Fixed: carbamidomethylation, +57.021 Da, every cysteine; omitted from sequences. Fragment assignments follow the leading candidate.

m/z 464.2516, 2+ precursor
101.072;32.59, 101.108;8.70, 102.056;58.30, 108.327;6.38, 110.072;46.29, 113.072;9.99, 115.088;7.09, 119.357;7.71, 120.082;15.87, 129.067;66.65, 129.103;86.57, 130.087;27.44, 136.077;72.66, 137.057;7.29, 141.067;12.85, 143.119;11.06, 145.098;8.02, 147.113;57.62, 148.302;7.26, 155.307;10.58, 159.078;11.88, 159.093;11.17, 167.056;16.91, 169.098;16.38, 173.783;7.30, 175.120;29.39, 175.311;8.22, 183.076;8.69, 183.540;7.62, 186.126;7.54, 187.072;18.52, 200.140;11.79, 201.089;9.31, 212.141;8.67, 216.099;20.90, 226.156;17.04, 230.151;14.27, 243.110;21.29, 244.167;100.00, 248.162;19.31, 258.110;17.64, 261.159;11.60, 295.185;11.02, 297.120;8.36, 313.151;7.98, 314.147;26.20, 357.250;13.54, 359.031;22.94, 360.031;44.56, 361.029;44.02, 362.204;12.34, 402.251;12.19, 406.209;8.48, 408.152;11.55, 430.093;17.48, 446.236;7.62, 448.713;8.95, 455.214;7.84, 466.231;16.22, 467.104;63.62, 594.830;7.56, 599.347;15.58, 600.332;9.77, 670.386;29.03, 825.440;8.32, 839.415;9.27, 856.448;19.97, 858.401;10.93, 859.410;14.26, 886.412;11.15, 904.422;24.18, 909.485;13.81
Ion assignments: 147.113 is y1 +K, 244.167 is y2 +P, 357.250 is y3 +L, 599.347 is y5 +NQ, 670.386 is y6 +A, 856.448 is y8 +GE, 129.067 is b2 +AG, 258.110 is b3 +E, 129.103 is y1-H2O, 130.087 is y1-NH3, 226.156 is y2-H2O, 839.415 is y8-NH3, 101.072 is a2, 314.147 is ANQ internal, 101.108 is imm(K), 102.056 is imm(E)
Match: AGEANQLPK (0.99)
Modifications: none | Chemical formula: C39H66N12O14 | Monoisotopic mass: 926.4821 Da | Precursor mass error: +7.0 ppm | Intensity explained: 40% | Bonds covered: 7 of 8 | Taxon: Candida albicans | Observed mass: 926.489 Da

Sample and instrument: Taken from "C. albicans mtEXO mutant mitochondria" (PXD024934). The material is from Candida albicans. Experimental condition: material: isolated mitochondria; extract: FASP trypsin digest. The digestion used trypsin. The spectra come from LTQ Orbitrap Elite, and fragmentation was by HCD.